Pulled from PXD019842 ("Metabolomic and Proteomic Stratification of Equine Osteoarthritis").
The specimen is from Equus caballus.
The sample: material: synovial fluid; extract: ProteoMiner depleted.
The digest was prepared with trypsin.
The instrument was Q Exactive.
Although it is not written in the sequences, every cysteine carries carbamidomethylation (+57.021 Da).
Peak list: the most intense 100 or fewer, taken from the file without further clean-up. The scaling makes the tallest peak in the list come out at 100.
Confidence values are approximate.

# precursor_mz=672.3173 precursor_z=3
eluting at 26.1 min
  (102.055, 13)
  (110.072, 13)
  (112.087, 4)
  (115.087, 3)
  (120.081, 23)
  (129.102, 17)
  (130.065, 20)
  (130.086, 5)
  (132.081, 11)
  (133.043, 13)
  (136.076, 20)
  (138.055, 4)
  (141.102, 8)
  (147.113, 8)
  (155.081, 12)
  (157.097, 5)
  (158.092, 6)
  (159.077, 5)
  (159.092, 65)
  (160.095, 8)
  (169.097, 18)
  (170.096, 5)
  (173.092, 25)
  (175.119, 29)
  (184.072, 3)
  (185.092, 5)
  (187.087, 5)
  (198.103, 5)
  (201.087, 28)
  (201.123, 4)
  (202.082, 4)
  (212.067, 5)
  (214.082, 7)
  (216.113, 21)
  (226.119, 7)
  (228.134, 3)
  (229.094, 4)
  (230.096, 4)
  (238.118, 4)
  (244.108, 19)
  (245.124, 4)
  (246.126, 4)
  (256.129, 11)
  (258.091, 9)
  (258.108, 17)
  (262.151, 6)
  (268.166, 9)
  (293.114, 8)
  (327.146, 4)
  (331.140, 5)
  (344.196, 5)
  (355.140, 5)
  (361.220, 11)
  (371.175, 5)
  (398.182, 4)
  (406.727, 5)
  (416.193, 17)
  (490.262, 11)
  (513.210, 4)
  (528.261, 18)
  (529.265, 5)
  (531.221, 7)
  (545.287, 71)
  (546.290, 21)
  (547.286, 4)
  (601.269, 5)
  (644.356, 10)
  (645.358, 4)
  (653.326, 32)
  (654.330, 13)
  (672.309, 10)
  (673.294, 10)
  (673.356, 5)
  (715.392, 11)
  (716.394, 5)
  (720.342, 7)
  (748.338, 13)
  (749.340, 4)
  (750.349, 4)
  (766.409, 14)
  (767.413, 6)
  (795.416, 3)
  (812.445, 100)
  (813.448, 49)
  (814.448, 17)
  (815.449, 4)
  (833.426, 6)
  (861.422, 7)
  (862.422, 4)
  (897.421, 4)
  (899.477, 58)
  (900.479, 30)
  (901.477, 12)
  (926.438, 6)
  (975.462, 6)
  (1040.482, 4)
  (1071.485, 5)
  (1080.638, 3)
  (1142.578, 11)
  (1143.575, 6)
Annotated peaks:
* 175.12 = y1 +R
* 262.15 = y2 +S
* 361.22 = y3 +V
* 490.26 = y4 +E
* 653.33 = y5 +Y
* 766.41 = y6 +I
* 926.44 = y7 +C
* 1040.48 = y8 +N
* 229.09 = b2 +NN
* 601.27 = b5 +RES
* 748.34 = b6 +F
* 861.42 = b7 +L
* 975.46 = b8 +N
* 158.09 = y1-NH3
* 245.12 = y2-NH3
* 344.20 = y3-NH3
* 212.07 = b2-NH3
* 720.34 = a6
* 833.43 = a7
* 102.06 = E immonium
* 112.09 = R-NH3 immonium
* 120.08 = F immonium
* 133.04 = C(cam) immonium
* 136.08 = Y immonium
* 654.33 = y5 M+1
* 749.34 = b6 M+1
* 750.35 = b6 M+2
* 767.41 = y6 M+1
* 862.42 = b7 M+1
ID: NNRESFLNNCIYEVSR
Estimated confidence: secure, 99%
Competing matches: nothing close
Modified residues: only the fixed ones
Calculated mass: 2013.9327 Da
Share of listed intensity explained: 23%
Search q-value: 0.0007
From protein: Afamin (AFM, F7B3I5)
Organism: Equus caballus
Neutral mass: 2013.930 Da
Order not fixed by the main ion series: R3-S5
Probable second peptide in the scan: AEGWSPAVPCLR/2 at m/z 671.83, with b2 201.09, b3 258.11, b5 531.22, y4 545.29, y5 644.36, y6 715.39, y7 812.45, y8 899.48, y10 1142.58